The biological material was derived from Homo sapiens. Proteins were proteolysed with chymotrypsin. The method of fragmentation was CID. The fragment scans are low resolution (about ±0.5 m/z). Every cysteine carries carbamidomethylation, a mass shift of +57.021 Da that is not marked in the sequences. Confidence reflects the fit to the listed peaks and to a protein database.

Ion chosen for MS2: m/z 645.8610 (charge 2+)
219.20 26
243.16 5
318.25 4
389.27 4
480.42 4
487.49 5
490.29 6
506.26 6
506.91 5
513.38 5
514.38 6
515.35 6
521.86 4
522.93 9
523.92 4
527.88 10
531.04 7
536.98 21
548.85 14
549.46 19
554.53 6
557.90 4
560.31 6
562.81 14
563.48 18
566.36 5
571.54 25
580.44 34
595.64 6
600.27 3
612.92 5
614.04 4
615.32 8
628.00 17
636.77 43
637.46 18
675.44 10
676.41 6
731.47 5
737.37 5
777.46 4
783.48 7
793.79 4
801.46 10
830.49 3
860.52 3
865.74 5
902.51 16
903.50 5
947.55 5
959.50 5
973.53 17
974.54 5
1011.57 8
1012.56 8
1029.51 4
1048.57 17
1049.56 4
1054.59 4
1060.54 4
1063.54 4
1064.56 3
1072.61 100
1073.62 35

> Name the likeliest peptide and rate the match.
LETSEKITAVSL [99%]

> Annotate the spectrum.
1072.61 b10, 636.77 prec-H2O^2, 1073.62 b10 iso1, 580.44 b11^2 or y11-H2O^2, 219.20 y2, 536.98 b10^2, 973.53 b9, 1048.57 y10, 902.51 b8, 801.46 b7, 783.48 b7-H2O, 560.31 b5, 490.29 y5, 903.50 b8 iso1, 947.55 y9, 974.54 b9 iso1, 731.47 y7, 243.16 b2, 389.27 y4, 1049.56 y10 iso1, 318.25 y3, 1054.59 b10-H2O, 860.52 y8

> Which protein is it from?
Pro-epidermal growth factor (EGF, P01133), residues 196 to 207.

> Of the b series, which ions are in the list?
b2, b5, b7, b8, b9 and b10.